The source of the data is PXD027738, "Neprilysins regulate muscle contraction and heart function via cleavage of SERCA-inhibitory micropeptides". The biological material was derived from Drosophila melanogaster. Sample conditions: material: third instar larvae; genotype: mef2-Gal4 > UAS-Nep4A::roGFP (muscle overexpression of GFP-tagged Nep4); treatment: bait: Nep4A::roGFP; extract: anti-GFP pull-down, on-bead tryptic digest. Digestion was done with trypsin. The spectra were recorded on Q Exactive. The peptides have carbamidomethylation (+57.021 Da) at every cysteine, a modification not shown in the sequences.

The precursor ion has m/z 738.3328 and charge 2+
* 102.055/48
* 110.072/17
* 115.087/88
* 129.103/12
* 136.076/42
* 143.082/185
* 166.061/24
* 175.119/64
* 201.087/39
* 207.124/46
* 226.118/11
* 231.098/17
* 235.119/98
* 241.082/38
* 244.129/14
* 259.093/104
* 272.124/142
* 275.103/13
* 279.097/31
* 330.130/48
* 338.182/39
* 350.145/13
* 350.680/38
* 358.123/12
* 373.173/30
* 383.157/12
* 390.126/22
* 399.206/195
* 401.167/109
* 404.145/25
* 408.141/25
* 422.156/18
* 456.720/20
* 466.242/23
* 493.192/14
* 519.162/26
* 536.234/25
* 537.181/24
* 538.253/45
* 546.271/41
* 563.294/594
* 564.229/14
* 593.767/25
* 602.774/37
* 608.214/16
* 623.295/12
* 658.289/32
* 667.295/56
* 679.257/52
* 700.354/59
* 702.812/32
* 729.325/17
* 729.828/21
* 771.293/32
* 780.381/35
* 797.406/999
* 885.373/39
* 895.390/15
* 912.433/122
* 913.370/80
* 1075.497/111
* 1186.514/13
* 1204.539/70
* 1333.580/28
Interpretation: AAEEYDPHPQYR
Confidence: secure
PTMs: none
Formula: C65H90N18O22
Error: +2.3 ppm
Bonds covered: 11 of 11
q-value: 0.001
Neutral mass: 1474.651 Da
Fragment ions:
  102.055 E immonium
  110.072 H immonium
  115.087 a2
  136.076 Y immonium
  143.082 b2
  175.119 y1
  201.087 internal-AE
  207.124 internal-PH-CO
  226.118 internal-PQ
  231.098 internal-EE-CO
  235.119 internal-PH
  241.082 internal-EE-H2O
  244.129 a3
  259.093 internal-EE
  272.124 b3
  279.097 internal-YD
  330.130 internal-AEE
  338.182 y2
  350.145 internal-DPH
  373.173 a4
  383.157 b4-H2O
  399.206 y6²⁺
  401.167 b4
  404.145 internal-EEY-H2O
  408.141 internal-EYD
  422.156 internal-EEY
  456.720 y7²⁺
  466.242 y3
  493.192 internal-AEEY
  536.234 a5
  537.181 internal-EEYD
  538.253 y8²⁺
  546.271 y4-NH3
  563.294 y4
  564.229 b5
  593.767 y9-H2O²⁺
  602.774 y9²⁺
  623.295 internal-PHPQY
  658.289 y10-H2O²⁺
  667.295 y10²⁺
  679.257 b6
  700.354 y5
  702.812 y11²⁺
  729.325 p-H2O²⁺
  729.828 p-H2O²⁺ M+1
  780.381 y6-NH3
  797.406 y6
  885.373 a8
  912.433 y7
  913.370 b8
  1075.497 y8
  1204.539 y9
  1333.580 y10